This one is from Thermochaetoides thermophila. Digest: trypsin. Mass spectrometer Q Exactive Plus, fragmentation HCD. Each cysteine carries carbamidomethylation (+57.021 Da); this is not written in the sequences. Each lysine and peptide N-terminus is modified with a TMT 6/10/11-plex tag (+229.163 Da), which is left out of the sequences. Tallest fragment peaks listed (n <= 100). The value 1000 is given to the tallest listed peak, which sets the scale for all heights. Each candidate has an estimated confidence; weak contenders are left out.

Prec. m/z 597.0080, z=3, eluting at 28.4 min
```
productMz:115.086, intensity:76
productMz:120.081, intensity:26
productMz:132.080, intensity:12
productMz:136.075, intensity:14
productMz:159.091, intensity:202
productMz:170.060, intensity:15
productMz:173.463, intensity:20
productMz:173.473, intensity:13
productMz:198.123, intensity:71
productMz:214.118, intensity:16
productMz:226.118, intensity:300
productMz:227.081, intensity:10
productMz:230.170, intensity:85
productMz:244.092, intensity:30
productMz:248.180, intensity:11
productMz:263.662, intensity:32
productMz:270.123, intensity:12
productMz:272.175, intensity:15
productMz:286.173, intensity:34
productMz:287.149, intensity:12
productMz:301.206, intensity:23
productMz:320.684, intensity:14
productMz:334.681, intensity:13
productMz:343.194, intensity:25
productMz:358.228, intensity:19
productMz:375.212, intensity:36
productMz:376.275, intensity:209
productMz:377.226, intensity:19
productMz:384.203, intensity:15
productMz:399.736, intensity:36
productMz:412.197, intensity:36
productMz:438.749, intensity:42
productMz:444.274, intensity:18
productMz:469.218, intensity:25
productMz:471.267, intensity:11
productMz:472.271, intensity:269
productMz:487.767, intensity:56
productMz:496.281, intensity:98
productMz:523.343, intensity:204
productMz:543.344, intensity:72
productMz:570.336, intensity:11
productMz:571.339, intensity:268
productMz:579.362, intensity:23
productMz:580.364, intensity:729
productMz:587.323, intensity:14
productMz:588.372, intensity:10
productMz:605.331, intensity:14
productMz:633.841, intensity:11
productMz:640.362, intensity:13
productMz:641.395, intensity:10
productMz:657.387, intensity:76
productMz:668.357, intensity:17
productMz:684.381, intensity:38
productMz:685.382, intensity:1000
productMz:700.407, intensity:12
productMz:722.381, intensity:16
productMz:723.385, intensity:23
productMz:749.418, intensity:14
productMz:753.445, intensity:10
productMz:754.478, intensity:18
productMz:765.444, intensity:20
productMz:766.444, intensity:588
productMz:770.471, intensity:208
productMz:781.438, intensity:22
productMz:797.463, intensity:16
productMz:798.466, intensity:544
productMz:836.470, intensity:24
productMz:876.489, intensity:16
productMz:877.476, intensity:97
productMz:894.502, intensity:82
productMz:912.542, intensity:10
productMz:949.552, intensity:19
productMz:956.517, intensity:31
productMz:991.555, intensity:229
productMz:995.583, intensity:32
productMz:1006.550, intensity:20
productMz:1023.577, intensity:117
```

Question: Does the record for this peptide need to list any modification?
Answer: No, nothing to report.

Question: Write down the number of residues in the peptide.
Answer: 12 amino acid residues.

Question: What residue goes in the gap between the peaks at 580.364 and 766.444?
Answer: Peak-to-peak difference 186.080; matches tryptophan (W), residue mass 186.079.

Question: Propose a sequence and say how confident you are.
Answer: {"AGNVNLPQWGFK": 0.99}

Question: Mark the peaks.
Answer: 376.275 is y1 | 523.343 is y2 | 580.364 is y3 | 766.444 is y4 | 894.502 is y5 | 991.555 is y6 | 496.281 is y6++ | 301.206 is b1 | 358.228 is b2 | 472.271 is b3 | 571.339 is b4 | 685.382 is b5 | 798.466 is b6 | 1023.577 is b8 | 749.418 is y4-NH3 | 375.212 is y4-NH3++ | 877.476 is y5-NH3 | 487.767 is y6-NH3++ | 668.357 is b5-NH3 | 781.438 is b6-NH3 | 1006.550 is b8-NH3 | 444.274 is a3 | 543.344 is a4 | 657.387 is a5 | 770.471 is a6 | 995.583 is a8 | 198.123 is internal-PQ-CO | 214.118 is internal-NV | 226.118 is internal-PQ | 412.197 is internal-PQW | 469.218 is internal-PQWG | 120.081 is immonium F | 159.091 is immonium W | 230.170 is whole tag

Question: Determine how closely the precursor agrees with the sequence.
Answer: A theoretical m/z of 597.0102 puts the error at -3.7 ppm.